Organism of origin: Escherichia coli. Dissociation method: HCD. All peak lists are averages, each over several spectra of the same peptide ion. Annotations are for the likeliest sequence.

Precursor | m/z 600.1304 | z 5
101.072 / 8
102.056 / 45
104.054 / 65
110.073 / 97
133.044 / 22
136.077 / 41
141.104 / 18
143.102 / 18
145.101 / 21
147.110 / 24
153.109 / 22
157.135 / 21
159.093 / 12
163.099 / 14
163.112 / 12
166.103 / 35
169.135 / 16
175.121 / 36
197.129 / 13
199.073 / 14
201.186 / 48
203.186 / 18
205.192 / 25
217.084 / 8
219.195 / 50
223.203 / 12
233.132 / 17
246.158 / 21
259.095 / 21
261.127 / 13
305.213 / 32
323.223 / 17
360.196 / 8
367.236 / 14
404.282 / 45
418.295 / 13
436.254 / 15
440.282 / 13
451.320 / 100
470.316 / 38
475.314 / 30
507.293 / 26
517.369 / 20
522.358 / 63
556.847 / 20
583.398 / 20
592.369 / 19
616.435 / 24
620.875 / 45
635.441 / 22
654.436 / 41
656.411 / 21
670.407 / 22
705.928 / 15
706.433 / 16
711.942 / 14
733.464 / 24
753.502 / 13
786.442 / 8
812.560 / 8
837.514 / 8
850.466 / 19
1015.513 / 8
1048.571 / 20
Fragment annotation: 451.320: y1, 522.358: y2, 635.441: y3, 837.514: y5, 404.282: b1, 517.369: b2, 616.435: b3, 812.560: b5, 475.314: b6(2+), 556.847: b7(2+), 592.369: b8(2+), 620.875: b9(2+), 670.407: b10(2+), 705.928: b11(2+), 850.466: b13(2+), 1015.513: y16-H2O(2+), 169.135: int. VP-CO, 197.129: int. VP, 199.073: int. DT-H2O, 217.084: int. DT, 102.056: immonium E, 104.054: immonium M, 110.073: immonium H, 133.044: immonium C(cam), 136.077: immonium Y, 305.213: intact tag, 706.433: b11(2+) iso1
Interpretation: (itraq8)-VIVPVHYAGVAC(cam)EMDTIMALAK(itraq8)
Match probability: 99%
PTMs: an iTRAQ 8-plex tag on the N-terminus, carbamidomethylation on C12 and an iTRAQ 8-plex tag on K22; Elemental formula: C120[13C]14H222N32[15N]2O36S3; Explained intensity: 52%; Protein match: dTDP-4-amino-4,6-dideoxygalactose transaminase (wecE, P27833); Position in protein: 122-143; Protein's organism: Escherichia coli; Order taken from the database: P4-V5, C12-E13, M14-I17, M18-A19